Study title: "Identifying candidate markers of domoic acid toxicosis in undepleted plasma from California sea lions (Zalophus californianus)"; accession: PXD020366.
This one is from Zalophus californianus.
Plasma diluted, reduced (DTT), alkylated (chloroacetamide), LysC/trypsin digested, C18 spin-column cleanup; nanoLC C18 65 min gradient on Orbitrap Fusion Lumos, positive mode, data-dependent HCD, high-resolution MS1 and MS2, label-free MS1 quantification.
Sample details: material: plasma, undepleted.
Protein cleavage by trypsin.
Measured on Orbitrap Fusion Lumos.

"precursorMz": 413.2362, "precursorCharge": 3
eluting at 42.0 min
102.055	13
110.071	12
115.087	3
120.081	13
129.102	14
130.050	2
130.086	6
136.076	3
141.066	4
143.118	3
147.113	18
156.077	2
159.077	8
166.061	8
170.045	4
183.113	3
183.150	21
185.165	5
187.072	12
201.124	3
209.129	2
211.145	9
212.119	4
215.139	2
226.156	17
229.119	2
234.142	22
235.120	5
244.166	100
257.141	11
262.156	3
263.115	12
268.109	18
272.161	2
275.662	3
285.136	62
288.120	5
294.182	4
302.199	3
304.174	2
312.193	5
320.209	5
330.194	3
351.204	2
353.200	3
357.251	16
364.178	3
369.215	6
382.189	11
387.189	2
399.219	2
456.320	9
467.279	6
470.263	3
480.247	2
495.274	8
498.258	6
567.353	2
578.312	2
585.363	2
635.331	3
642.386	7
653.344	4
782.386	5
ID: FHPITGEVLPK
Certainty: confident, 99%
Next best: none close
Modified residues: none
Precursor mass error: +0.1 ppm
Backbone bonds with an ion: 9 of 10
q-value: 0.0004
Protein match: Hemopexin (HPX, A0A6J2C3G1)
Location: 210-220
Species: Zalophus californianus
Residues the ladder does not order: F1-H2
Ion assignments:
102.055	13 imm(E)
110.071	12 imm(H)
115.087	3 unknown
120.081	13 imm(F)
129.102	14 y1-H2O+
130.050	2 unknown
130.086	6 y1-NH3+
136.076	3 unknown
141.066	4 int TG-H2O
143.118	3 unknown
147.113	18 y1+
156.077	2 unknown
159.077	8 int TG
166.061	8 unknown
170.045	4 unknown
183.113	3 unknown
183.150	21 int PI-CO
185.165	5 unknown
187.072	12 int GE
201.124	3 int EV-CO
209.129	2 unknown
211.145	9 int PI
212.119	4 unknown
215.139	2 int IT
226.156	17 y2-H2O+
229.119	2 int EV
234.142	22 unknown
235.120	5 int HP
244.166	100 y2+
257.141	11 a2+
262.156	3 unknown
263.115	12 unknown
268.109	18 unknown
272.161	2 int ITG
275.662	3 unknown
285.136	62 b2+
288.120	5 int TGE
294.182	4 int PIT-H2O
302.199	3 unknown
304.174	2 unknown
312.193	5 int PIT
320.209	5 unknown
330.194	3 unknown
351.204	2 unknown
353.200	3 unknown
357.251	16 y3+
364.178	3 b3-H2O+
369.215	6 int PITG
382.189	11 b3+
387.189	2 int TGEV
399.219	2 unknown
456.320	9 y4+
467.279	6 a4+
470.263	3 unknown
480.247	2 unknown
495.274	8 b4+
498.258	6 int PITGE
567.353	2 y5-H2O+
578.312	2 b5-H2O+
585.363	2 y5+
635.331	3 b6-H2O+
642.386	7 y6+
653.344	4 b6+
782.386	5 b7+